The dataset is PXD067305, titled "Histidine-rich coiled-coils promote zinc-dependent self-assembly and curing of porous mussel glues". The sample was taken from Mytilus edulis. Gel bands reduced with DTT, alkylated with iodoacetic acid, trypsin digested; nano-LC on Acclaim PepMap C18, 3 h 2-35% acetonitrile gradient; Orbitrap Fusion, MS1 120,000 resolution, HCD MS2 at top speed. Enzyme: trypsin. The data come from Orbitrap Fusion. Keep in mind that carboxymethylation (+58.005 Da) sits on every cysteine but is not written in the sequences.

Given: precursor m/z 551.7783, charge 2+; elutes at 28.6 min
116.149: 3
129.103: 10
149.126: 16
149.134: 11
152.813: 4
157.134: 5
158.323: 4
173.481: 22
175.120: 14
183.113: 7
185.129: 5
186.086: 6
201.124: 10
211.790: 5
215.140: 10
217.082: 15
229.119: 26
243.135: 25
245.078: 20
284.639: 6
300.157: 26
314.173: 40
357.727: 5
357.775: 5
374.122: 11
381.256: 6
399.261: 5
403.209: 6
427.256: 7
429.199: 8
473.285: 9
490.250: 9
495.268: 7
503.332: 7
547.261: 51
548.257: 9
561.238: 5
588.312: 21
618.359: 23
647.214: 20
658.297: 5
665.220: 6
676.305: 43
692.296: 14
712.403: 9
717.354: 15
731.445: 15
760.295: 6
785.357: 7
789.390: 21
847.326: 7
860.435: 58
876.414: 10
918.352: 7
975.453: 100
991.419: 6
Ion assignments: none made
Peptide candidates: not identified